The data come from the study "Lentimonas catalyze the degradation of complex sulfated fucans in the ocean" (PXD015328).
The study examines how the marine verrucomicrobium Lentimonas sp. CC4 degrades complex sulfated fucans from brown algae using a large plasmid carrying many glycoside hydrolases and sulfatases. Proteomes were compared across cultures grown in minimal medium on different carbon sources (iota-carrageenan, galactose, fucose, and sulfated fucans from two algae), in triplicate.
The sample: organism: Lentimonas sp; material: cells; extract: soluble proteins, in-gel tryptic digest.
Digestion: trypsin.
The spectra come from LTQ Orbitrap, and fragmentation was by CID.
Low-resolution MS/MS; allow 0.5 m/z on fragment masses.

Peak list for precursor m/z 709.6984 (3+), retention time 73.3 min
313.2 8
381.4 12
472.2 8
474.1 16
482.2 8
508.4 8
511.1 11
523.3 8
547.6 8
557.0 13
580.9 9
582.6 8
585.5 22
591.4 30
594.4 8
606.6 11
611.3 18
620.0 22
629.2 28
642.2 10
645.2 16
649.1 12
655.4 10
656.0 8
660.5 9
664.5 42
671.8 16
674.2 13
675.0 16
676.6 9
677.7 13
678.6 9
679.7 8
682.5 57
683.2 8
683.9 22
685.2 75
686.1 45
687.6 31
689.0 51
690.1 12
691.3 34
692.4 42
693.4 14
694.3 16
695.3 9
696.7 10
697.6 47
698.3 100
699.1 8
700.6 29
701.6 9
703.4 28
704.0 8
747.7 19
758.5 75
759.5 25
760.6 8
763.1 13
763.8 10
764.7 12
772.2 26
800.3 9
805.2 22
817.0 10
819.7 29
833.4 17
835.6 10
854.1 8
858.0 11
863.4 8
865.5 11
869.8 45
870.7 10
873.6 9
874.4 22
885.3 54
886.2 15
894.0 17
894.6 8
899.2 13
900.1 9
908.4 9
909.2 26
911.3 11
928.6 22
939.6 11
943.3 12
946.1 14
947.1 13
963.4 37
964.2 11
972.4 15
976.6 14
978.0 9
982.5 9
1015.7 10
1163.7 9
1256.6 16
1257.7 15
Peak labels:
- y3, 381.4
- y4, 482.2
- y5, 611.3
- y6, 758.5
- y8, 928.6
- y9, 1015.7
- y12 2+, 664.5
- y14 2+, 772.2
- y16 2+, 894.0
- y18 2+, 972.4
- b5, 472.2
- b6, 585.5
- b11 2+, 557.0
- b13, 1256.6
- b13 2+, 629.2
- b14 2+, 685.2
- b12-H2O 2+, 591.4
- precursor-H2O 3+, 704.0
- y6 M+1, 759.5
- b13 M+1, 1257.7
Peptide matches:
#1 IAGVMITNPNTSGIFETSFK: confident
Elemental formula: C95H151N23O30S
Calculated mass: 2126.0718 Da
Backbone bonds with an ion: 12 of 19
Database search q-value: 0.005